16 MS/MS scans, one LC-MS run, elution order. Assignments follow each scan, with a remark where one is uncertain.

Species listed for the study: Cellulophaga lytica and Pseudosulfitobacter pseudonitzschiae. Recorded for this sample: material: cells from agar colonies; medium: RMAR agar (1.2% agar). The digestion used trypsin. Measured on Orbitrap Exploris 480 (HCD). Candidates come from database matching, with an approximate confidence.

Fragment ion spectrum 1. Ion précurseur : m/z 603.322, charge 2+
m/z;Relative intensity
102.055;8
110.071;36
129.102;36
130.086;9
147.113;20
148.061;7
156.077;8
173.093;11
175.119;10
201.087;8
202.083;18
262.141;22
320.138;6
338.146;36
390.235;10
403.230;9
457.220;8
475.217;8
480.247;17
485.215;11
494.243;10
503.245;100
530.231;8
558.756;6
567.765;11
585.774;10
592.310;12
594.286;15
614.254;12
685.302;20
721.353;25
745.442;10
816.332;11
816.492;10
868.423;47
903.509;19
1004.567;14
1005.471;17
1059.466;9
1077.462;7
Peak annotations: 147.113 [y_1 +K] | 745.442 [y_6] | 816.492 [y_7 +A] | 903.509 [y_8 +S] | 1004.567 [y_9 +T] | 202.083 [b_2 +SN] | 129.102 [y_1-H2O] | 130.086 [y_1-NH3] | 102.055 [imm E]
Hits:
1. SNTSAVEIEKK: good, 90%
Modifications: none; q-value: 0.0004; Protein: histidine kinase (Celly_3115, F0RDX7); Protein's organism: Cellulophaga lytica; Observed mass: 1204.629 Da
Likely interfering peptide: AEHFEAMKDK/2 at m/z 603.28, with 201.087 [b_2] | 262.141 [y_2] | 338.146 [b_3] | 390.235 [y_3] | 485.215 [b_4] | 592.310 [y_5] | 614.254 [b_5] | 721.353 [y_6] | 816.332 [b_7] | 868.423 [y_7]

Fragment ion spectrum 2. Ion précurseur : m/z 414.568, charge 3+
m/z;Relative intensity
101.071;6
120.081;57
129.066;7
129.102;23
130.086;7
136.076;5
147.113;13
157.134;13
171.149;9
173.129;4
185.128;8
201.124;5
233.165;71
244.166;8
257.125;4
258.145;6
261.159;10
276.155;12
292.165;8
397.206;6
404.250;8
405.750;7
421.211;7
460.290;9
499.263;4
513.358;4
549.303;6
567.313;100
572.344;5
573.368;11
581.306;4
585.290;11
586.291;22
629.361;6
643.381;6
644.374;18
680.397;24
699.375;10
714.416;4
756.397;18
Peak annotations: 147.113 [y_1 +K] | 513.358 [y_4 +PIR] | 129.102 [y_1-H2O] | 130.086 [y_1-NH3] | 171.149 [a_2]
Hits:
1. VVEASENPIRK: tentative, 60%
Observed mass: 1240.682 Da

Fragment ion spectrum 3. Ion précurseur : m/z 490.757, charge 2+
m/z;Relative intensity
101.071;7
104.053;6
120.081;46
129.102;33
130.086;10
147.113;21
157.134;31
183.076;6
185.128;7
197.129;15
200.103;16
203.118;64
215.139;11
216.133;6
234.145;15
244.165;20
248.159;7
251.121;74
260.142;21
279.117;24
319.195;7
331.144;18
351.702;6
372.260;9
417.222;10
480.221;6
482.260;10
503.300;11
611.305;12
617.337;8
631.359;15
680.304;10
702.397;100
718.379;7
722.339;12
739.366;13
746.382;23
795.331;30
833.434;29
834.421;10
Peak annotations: 147.113 [y_1 +K] | 244.165 [y_2 +P] | 372.260 [y_3 +K] | 503.300 [y_4 +M] | 631.359 [y_5 +Q] | 702.397 [y_6 +A] | 351.702 [y_6++] | 833.434 [y_7 +M] | 417.222 [y_7++] | 279.117 [b_2 +FM] | 129.102 [y_1-H2O] | 130.086 [y_1-NH3] | 251.121 [a_2] | 200.103 [internal AQ] | 260.142 [internal MK] | 331.144 [internal MAQ] | 101.071 [imm Q] | 104.053 [imm M] | 120.081 [imm F]
Hits:
1. FMAQMKPK: firm, 99%
Modifications: none; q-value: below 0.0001; Protein: Xaa-Pro aminopeptidase (Celly_1399, F0RHW2); Protein's organism: Cellulophaga lytica; Observed mass: 979.499 Da

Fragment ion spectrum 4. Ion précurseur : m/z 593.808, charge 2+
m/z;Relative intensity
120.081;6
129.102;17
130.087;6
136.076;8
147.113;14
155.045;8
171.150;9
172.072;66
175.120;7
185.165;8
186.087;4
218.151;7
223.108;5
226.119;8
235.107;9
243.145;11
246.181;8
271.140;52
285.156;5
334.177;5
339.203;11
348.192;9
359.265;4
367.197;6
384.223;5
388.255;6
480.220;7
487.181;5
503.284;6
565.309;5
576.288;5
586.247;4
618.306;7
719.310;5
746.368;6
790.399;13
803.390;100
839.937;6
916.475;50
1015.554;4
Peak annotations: 147.113 [y_1 +K] | 218.151 [y_2 +A] | 388.255 [y_4 +AV] | 503.284 [y_5 +D] | 618.306 [y_6 +D] | 746.368 [y_7 +Q] | 803.390 [y_8 +G] | 916.475 [y_9 +I] | 172.072 [b_2 +GN] | 271.140 [b_3 +V] | 384.223 [b_4 +I] | 129.102 [y_1-H2O] | 130.087 [y_1-NH3] | 155.045 [b_2-NH3] | 367.197 [b_4-NH3] | 243.145 [a_3] | 186.087 [internal GQ]
Hits:
1. GNVIGQDDAVAK: firm, 99%
Modifications: none; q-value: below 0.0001; Protein: ATPase AAA-2 domain protein (Celly_2413, F0RHG4); Protein's organism: Cellulophaga lytica; Observed mass: 1185.601 Da

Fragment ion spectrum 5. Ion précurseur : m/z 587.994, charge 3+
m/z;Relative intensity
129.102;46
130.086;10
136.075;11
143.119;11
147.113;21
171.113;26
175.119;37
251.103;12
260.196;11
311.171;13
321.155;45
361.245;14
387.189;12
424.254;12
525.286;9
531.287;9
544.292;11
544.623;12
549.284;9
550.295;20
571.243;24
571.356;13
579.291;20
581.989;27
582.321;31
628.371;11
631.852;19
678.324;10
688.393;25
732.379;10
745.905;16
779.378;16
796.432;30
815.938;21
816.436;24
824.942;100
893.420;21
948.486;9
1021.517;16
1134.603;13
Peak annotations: 147.113 [y_1 +K] | 549.284 [y_5] | 678.324 [y_6 +E] | 779.378 [y_7 +T] | 893.420 [y_8 +N] | 1021.517 [y_9 +K] | 1134.603 [y_10 +I] | 631.852 [y_11++ +K] | 688.393 [y_12++ +I] | 745.905 [y_13++ +D] | 796.432 [y_14++ +T] | 531.287 [y_14+++] | 824.942 [y_15++ +G] | 550.295 [y_15+++] | 171.113 [b_2 +LG] | 387.189 [b_4 +TD] | 628.371 [b_6 +IK] | 129.102 [y_1-H2O] | 130.086 [y_1-NH3] | 815.938 [y_15-H2O++] | 816.436 [y_15-NH3++] | 143.119 [a_2] | 581.989 [precursor-H2O+++] | 582.321 [precursor-NH3+++]
Hits:
1. LGTDIKIKNTEETTAK: firm, 99%
Modifications: none; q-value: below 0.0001; Protein: cytochrome-c oxidase (Celly_2050, F0RE97); Protein's organism: Cellulophaga lytica; Observed mass: 1760.960 Da

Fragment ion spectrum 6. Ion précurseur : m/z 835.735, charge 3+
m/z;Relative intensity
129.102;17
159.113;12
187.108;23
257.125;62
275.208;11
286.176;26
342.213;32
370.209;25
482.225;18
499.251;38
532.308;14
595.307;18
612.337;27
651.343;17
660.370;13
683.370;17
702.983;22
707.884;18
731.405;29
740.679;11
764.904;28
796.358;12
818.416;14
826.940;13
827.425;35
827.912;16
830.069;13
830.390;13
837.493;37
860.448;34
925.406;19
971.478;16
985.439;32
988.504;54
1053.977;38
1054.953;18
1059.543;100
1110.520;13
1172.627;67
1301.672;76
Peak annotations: 796.358 [y_6] | 925.406 [y_7 +E] | 985.439 [y_16++] | 1053.977 [y_17++ +H] | 1110.520 [y_18++ +I] | 740.679 [y_18+++] | 187.108 [b_2 +SV] | 286.176 [b_3 +V] | 159.113 [a_2] | 830.069 [precursor-NH3+++]
Hits:
1. SVVIHNSDLTEEQKENTEYNR: good, 90%
Modifications: none; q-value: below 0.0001; Protein: Peptidase U61 LD-carboxypeptidase A (Celly_0229, F0RH26); Protein's organism: Cellulophaga lytica; Observed mass: 2504.183 Da
Likely interfering peptide: AANIELAQEAQEQKK/2 at m/z 835.94, with 257.125 [b_3] | 275.208 [y_2] | 370.209 [b_4] | 499.251 [b_5] | 532.308 [y_4] | 612.337 [b_6] | 660.370 [y_5] | 683.370 [b_7] | 731.405 [y_6] | 860.448 [y_7] | 988.504 [y_8] | 1059.543 [y_9] | 1172.627 [y_10] | 1301.672 [y_11]

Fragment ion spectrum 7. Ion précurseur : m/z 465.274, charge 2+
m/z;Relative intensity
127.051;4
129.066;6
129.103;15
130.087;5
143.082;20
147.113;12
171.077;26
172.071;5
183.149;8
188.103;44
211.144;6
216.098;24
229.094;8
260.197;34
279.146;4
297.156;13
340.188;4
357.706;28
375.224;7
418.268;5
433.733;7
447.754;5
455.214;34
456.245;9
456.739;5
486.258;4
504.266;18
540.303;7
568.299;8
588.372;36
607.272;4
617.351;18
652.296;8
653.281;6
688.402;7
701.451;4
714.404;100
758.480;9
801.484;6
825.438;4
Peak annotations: 147.113 [y_1 +K] | 418.268 [y_4 +ATV] | 588.372 [y_6 +GL] | 701.451 [y_7 +I] | 758.480 [y_8 +G] | 172.071 [b_2 +GN] | 229.094 [b_3 +G] | 129.103 [y_1-H2O] | 130.087 [y_1-NH3]
Hits:
1. GNGIGLATVK: good, 90%
Modifications: none; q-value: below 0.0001; Protein: histidine kinase (Celly_1787, F0RBX6); Protein's organism: Cellulophaga lytica; Observed mass: 928.533 Da
Likely interfering peptide: NTPIEDLK/2 at m/z 465.25, with 216.098 [b_2] | 260.197 [y_2] | 375.224 [y_3] | 504.266 [y_4] | 617.351 [y_5] | 714.404 [y_6]

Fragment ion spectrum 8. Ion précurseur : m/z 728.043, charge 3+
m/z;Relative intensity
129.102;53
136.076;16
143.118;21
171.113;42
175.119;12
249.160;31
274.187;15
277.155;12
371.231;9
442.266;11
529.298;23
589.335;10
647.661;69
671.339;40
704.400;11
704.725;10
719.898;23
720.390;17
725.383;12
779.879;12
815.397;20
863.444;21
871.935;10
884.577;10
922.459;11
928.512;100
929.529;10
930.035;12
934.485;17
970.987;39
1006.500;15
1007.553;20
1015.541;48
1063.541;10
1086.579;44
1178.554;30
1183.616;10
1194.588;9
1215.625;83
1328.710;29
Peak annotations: 175.119 [y_1 +R] | 725.383 [y_5] | 779.879 [y_13++] | 815.397 [y_14++ +A] | 871.935 [y_15++ +I] | 922.459 [y_16++ +T] | 970.987 [y_17++ +P] | 647.661 [y_17+++] | 1006.500 [y_18++ +A] | 671.339 [y_18+++] | 171.113 [b_2 +AV] | 143.118 [a_2] | 136.076 [imm Y]
Hits:
1. AVAPTIAKDATTGEMHLYHR: good, 90%
Modifications: none; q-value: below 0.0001; Protein: Large ribosomal subunit protein bL32 (rpmF, F0RGR8); Protein's organism: Cellulophaga lytica; Observed mass: 2181.107 Da
Likely interfering peptide: KIEASPIESVEVR/2 at m/z 728.91, with 274.187 [y_2] | 371.231 [b_3] | 442.266 [b_4] | 529.298 [b_5] | 589.335 [y_5] | 928.512 [y_8] | 1015.541 [y_9] | 1086.579 [y_10] | 1183.616 [b_11] | 1215.625 [y_11] | 1328.710 [y_12]

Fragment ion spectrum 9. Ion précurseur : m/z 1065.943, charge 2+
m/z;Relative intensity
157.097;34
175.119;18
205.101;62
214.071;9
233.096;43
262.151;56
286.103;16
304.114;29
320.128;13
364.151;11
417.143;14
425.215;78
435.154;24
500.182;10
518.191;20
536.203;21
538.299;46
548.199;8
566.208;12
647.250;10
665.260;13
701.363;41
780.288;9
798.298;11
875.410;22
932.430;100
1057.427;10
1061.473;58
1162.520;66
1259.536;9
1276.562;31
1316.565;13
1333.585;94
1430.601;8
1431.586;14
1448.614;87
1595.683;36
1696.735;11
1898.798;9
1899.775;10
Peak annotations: 175.119 [y_1 +R] | 262.151 [y_2 +S] | 425.215 [y_3 +Y] | 538.299 [y_4 +L] | 701.363 [y_5 +Y] | 875.410 [y_6 +C[+71.0371]] | 932.430 [y_7 +G] | 1061.473 [y_8 +E] | 1162.520 [y_9 +T] | 1276.562 [y_10 +N] | 1333.585 [y_11 +G] | 1448.614 [y_12 +D] | 1595.683 [y_13 +F] | 1696.735 [y_14 +T] | 1898.798 [y_16 +SD] | 233.096 [b_2 +TM] | 320.128 [b_3 +S] | 435.154 [b_4 +D] | 536.203 [b_5 +T] | 798.298 [b_7 +FD] | 1259.536 [y_10-NH3] | 1316.565 [y_11-NH3] | 1430.601 [y_12-H2O] | 1431.586 [y_12-NH3] | 417.143 [b_4-H2O] | 518.191 [b_5-H2O] | 665.260 [b_6-H2O] | 780.288 [b_7-H2O] | 205.101 [a_2] | 1057.427 [precursor-NH3++] | 286.103 [internal SDT-H2O] | 304.114 [internal SDT] | 364.151 [internal DTF]
Hits:
1. TMSDTFDGNTEGC[+71.0371]YLYSR: good, 90%
Protein: Cystathionine gamma-lyase (Celly_3025, F0RCW0); Protein's organism: Cellulophaga lytica; Observed mass: 2129.871 Da

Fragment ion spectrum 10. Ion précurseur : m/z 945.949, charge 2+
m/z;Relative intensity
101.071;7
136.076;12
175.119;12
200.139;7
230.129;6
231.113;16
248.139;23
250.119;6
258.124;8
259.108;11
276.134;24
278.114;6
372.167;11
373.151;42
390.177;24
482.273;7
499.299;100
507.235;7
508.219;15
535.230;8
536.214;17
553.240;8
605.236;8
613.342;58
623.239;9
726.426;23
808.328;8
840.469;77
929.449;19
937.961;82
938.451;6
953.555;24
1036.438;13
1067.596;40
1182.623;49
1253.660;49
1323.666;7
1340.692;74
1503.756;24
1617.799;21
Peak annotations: 200.139 [a_2] | 101.071 [imm Q] | 136.076 [imm Y]
Hits:
1. NIYNTGAYQLSQEDFK: tentative, 60%
2. SGGNYAVTMDARSNKYR via the M+1 peak: speculative, 10%
Different peptides fit this precursor.
Observed mass: 1889.883 Da

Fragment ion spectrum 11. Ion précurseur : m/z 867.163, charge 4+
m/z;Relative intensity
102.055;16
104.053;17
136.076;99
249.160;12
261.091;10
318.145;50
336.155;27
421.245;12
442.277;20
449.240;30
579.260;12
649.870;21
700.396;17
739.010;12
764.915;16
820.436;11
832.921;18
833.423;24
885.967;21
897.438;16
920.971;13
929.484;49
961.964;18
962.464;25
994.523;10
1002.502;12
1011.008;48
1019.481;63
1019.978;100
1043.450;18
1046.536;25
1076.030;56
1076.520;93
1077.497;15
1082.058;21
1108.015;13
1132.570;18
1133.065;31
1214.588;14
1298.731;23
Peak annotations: 1298.731 [y_11] | 649.870 [y_11++] | 700.396 [y_12++ +T] | 764.915 [y_13++ +E] | 885.967 [y_15++ +NQ] | 929.484 [y_16++ +S] | 1011.008 [y_17++ +Y] | 1046.536 [y_18++ +A] | 1082.058 [y_19++ +A] | 579.260 [b_5] | 1043.450 [b_9] | 820.436 [y_14-NH3++] | 920.971 [y_16-NH3++] | 1002.502 [y_17-NH3++] | 102.055 [imm E] | 104.053 [imm M] | 136.076 [imm Y]
Hits:
1. LGYNMSFTEMEAAYSNQETPDDVKEQLKVK: good, 90%
Modifications: none; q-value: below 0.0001; Protein: Biopolymer transport protein ExbD/TolR (Celly_1828, F0RC17); Protein's organism: Cellulophaga lytica; Observed mass: 3464.623 Da
Likely interfering peptide: ATYLIDEEGTVFHEGINHMPLGR/3 at m/z 867.10, with 336.155 [b_3] | 442.277 [y_4] | 449.240 [b_4] | 994.523 [y_9]

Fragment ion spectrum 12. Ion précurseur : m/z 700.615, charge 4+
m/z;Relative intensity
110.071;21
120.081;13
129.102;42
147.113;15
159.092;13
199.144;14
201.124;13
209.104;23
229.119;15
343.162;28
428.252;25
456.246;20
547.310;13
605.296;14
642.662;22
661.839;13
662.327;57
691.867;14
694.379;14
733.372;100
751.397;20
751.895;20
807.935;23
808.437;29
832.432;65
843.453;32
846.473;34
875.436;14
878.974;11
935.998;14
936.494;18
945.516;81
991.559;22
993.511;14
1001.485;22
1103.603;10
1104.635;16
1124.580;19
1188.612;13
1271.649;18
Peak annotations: 147.113 [y_1 +K] | 547.310 [y_5] | 846.473 [y_7 +IW] | 1103.603 [y_10 +GSI] | 209.104 [b_2 +HA] | 605.296 [b_11++] | 661.839 [b_12++ +L] | 129.102 [y_1-H2O] | 110.071 [imm H] | 159.092 [imm W]
Hits:
1. HAVITSVDRDDLKDMGSIIWAETVK: good, 90%
Modifications: none; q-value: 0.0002; Protein: Lipoyl synthase (lipA, F0RAN0); Protein's organism: Cellulophaga lytica; Observed mass: 2798.431 Da
Likely interfering peptide: GLDGILVAPGFGER/2 at m/z 700.88, with 343.162 [b_4] | 456.246 [b_5] | 662.327 [y_6] | 832.432 [y_8] | 945.516 [y_9]

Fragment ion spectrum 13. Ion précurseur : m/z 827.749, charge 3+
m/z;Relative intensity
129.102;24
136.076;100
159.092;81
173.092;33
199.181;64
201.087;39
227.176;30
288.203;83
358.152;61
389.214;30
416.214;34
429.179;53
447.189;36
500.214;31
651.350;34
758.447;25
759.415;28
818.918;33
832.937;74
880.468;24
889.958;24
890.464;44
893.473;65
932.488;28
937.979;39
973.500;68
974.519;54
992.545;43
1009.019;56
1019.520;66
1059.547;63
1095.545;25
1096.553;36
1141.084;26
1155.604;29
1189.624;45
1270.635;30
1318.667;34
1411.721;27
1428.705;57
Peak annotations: 288.203 [y_2 +LR] | 758.447 [y_6] | 932.488 [y_7 +C[+71.0371]] | 1019.520 [y_8 +S] | 1189.624 [y_10 +GI] | 1318.667 [y_11 +E] | 880.468 [y_15++] | 937.979 [y_16++ +D] | 973.500 [y_17++ +A] | 1009.019 [y_18++ +A] | 1059.547 [y_19++ +T] | 1141.084 [y_20++ +Y] | 201.087 [b_2 +EA] | 447.189 [b_4-H2O] | 173.092 [a_2] | 199.181 [internal II-CO] | 227.176 [internal II] | 136.076 [imm Y]
Hits:
1. EAYTAADELAKEGISC[+71.0371]EIIDLR: good, 90%
Protein: Pyruvate dehydrogenase (Acetyl-transferring) (Celly_1956, F0RD77); Protein's organism: Cellulophaga lytica; Observed mass: 2480.225 Da

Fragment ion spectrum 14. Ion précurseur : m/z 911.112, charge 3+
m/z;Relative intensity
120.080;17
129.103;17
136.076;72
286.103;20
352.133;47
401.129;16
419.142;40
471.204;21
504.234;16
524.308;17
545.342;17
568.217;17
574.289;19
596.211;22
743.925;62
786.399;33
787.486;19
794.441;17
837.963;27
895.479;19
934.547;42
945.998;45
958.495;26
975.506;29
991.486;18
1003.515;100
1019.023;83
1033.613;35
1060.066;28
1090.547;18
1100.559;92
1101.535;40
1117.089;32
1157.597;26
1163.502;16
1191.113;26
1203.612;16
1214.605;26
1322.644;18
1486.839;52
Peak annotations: 991.486 [y_8] | 1090.547 [y_9 +V] | 975.506 [y_17++] | 1019.023 [y_18++ +S] | 1100.559 [y_19++ +Y] | 1214.605 [y_21++ +DL] | 1322.644 [y_23++ +SE] | 419.142 [b_4] | 129.103 [y_1-H2O] | 286.103 [b_3-H2O] | 401.129 [b_4-H2O] | 136.076 [imm Y]
Hits:
1. SSEDLYSSTAMLDKLVEAYKEHSK: good, 90%
Modifications: none; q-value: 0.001; Protein: Type III restriction protein res subunit (Celly_2794, F0RB34); Protein's organism: Cellulophaga lytica; Observed mass: 2730.314 Da
Likely interfering peptide: MGYFNIDTDSTPENLVFNKTVGLR/3 at m/z 911.12, with 352.133 [b_3] | 545.342 [y_5] | 934.547 [y_8] | 1033.613 [y_9] | 1486.839 [y_13]

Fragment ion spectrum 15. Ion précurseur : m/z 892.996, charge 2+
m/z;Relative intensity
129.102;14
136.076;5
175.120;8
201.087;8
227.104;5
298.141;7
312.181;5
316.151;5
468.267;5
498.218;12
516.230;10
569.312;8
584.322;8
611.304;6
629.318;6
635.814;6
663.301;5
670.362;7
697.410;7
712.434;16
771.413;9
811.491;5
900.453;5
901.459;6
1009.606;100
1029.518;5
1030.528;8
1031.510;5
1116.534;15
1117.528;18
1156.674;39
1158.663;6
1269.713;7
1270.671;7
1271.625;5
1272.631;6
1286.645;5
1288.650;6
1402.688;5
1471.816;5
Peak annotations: 175.120 [y_1 +R] | 712.434 [y_6] | 1009.606 [y_9 +PSI] | 1156.674 [y_10 +F] | 1471.816 [y_13 +DSL] | 201.087 [b_2 +EA] | 516.230 [b_5 +LDS] | 629.318 [b_6 +L] | 498.218 [b_5-H2O] | 611.304 [b_6-H2O] | 298.141 [internal LDS-H2O] | 316.151 [internal LDS]
Hits:
1. EALDSLFPSIPVVLER: good, 90%
Modifications: none; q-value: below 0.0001; Protein: Amidohydrolase 3 (Celly_2288, F0RGB7); Protein's organism: Cellulophaga lytica; Observed mass: 1783.977 Da

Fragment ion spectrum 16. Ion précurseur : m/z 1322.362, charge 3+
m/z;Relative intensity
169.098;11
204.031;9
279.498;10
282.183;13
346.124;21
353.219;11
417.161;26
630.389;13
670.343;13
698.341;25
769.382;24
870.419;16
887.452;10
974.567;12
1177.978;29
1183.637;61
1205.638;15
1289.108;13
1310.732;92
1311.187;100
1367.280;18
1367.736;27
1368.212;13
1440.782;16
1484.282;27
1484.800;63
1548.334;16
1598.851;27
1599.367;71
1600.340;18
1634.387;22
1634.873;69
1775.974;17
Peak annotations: 630.389 [y_6] | 974.567 [y_9 +TKD] | 1634.873 [y_15] | 1205.638 [y_22++] | 1440.782 [y_26++] | 1484.282 [y_27++ +S] | 1548.334 [y_28++ +Q] | 1598.851 [y_29++ +T] | 1634.387 [y_30++ +A] | 346.124 [b_3 +TDE] | 417.161 [b_4 +A] | 698.341 [b_7 +PAL] | 769.382 [b_8 +A] | 870.419 [b_9 +T] | 670.343 [a_7] | 282.183 [internal PAL] | 353.219 [internal APAL]
Hits:
1. TDEAPALATQSFLPIVQAFTKTTGIEMETKDISLAAR: good, 90%
Modifications: none; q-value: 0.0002; Protein: Isocitrate dehydrogenase [NADP] (Celly_0015, F0RFA8); Protein's organism: Cellulophaga lytica; Observed mass: 3964.064 Da